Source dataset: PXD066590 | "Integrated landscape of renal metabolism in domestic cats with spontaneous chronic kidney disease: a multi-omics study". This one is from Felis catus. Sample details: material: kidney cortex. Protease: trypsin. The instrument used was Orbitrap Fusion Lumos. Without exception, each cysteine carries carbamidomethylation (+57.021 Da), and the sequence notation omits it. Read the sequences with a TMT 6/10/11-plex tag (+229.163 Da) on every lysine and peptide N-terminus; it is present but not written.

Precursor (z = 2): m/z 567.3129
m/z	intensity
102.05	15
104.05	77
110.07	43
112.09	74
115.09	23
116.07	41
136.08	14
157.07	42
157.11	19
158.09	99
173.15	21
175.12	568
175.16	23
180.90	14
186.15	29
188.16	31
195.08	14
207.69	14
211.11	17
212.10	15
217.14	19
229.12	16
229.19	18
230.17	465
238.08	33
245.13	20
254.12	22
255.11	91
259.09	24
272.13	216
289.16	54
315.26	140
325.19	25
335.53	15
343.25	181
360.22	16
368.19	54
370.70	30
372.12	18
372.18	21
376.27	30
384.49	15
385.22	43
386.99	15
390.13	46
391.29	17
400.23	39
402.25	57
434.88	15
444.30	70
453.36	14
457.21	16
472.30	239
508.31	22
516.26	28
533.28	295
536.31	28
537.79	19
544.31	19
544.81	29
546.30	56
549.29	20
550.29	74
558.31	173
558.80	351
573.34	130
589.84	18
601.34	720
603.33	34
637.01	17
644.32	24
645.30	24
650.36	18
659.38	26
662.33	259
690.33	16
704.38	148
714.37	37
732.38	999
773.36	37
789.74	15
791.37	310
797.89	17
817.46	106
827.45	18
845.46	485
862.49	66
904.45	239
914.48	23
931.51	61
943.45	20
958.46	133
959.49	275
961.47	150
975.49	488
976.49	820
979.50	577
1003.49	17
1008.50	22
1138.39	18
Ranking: {"LEEMLNR": "99%"}
Chemical formula: C45[13C]4H85N12[15N]O15S | Matched intensity: 61%
Matched peaks: Imm-E = 102.05; Imm-M = 104.05; Imm-R-NH3 = 112.09; y1-H2O = 157.11; y1-NH3 = 158.09; y1 = 175.12; internal-ML-CO = 217.14; tag ion = 230.17; internal-ML = 245.13; internal-EE = 259.09; y2-NH3 = 272.13; y2 = 289.16; a1 = 315.26; b1 = 343.25; internal-EEM-H2O = 372.12; y3-NH3 = 385.22; internal-EEM = 390.13; y3 = 402.25; a2 = 444.30; b2 = 472.30; y4-NH3 = 516.26; y4 = 533.28; parent-H2O++ = 558.31; parent-NH3++ = 558.80; a3 = 573.34; b3 = 601.34; y5-H2O = 644.32; y5-NH3 = 645.30; y5 = 662.33; a4 = 704.38; b4-H2O = 714.37; b4 = 732.38; y6-H2O = 773.36; y6 = 791.37; a5 = 817.46; b5-H2O = 827.45; b5 = 845.46